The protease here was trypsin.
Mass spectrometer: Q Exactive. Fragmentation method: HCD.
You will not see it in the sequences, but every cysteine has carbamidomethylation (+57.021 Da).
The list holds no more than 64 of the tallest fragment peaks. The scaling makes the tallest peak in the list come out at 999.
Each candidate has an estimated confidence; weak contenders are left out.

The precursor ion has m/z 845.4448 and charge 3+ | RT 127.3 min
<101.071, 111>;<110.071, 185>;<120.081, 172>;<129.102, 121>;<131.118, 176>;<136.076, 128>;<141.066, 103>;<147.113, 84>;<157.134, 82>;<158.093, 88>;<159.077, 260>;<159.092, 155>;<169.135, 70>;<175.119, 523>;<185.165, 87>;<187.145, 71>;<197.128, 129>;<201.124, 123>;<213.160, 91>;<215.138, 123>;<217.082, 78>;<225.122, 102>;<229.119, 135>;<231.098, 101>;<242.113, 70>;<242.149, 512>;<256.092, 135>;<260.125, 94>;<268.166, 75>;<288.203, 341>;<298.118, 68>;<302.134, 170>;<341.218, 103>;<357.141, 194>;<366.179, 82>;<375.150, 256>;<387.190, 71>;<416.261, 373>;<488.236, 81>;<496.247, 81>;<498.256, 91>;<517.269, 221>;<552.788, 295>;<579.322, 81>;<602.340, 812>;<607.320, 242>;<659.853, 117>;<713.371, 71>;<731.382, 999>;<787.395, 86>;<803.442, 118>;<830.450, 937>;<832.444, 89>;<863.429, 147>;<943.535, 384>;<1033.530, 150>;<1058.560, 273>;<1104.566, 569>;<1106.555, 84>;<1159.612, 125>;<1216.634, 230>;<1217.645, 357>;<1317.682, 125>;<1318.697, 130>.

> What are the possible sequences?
{"LQVEHPVTEAITGTDLVEWQLR": 0.99}

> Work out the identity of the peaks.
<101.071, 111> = imm(Q);<110.071, 185> = imm(H);<120.081, 172> = n/a;<129.102, 121> = n/a;<131.118, 176> = n/a;<136.076, 128> = n/a;<141.066, 103> = TG-H2O internal;<147.113, 84> = n/a;<157.134, 82> = n/a;<158.093, 88> = y1-NH3;<159.077, 260> = TG internal;<159.092, 155> = imm(W);<169.135, 70> = PV-CO internal;<175.119, 523> = y1;<185.165, 87> = LV-CO internal;<187.145, 71> = IT-CO internal;<197.128, 129> = PV internal;<201.124, 123> = VT internal;<213.160, 91> = LV internal;<215.138, 123> = IT internal;<217.082, 78> = TD internal;<225.122, 102> = b2-NH3;<229.119, 135> = VE internal;<231.098, 101> = TE internal;<242.113, 70> = TGT-H2O internal;<242.149, 512> = b2;<256.092, 135> = n/a;<260.125, 94> = TGT internal;<268.166, 75> = n/a;<288.203, 341> = y2;<298.118, 68> = n/a;<302.134, 170> = TEA internal;<341.218, 103> = b3;<357.141, 194> = n/a;<366.179, 82> = VEH internal;<375.150, 256> = TGTD internal;<387.190, 71> = n/a;<416.261, 373> = y3;<488.236, 81> = n/a;<496.247, 81> = n/a;<498.256, 91> = PVTEA internal;<517.269, 221> = b9²⁺;<552.788, 295> = b10²⁺;<579.322, 81> = a5;<602.340, 812> = y4;<607.320, 242> = b5;<659.853, 117> = b12²⁺;<713.371, 71> = y5-H2O;<731.382, 999> = y5;<787.395, 86> = b15-H2O²⁺;<803.442, 118> = b7;<830.450, 937> = y6;<832.444, 89> = n/a;<863.429, 147> = n/a;<943.535, 384> = y7;<1033.530, 150> = b9;<1058.560, 273> = y8;<1104.566, 569> = b10;<1106.555, 84> = n/a;<1159.612, 125> = y9;<1216.634, 230> = y10;<1217.645, 357> = b11;<1317.682, 125> = y11;<1318.697, 130> = b12.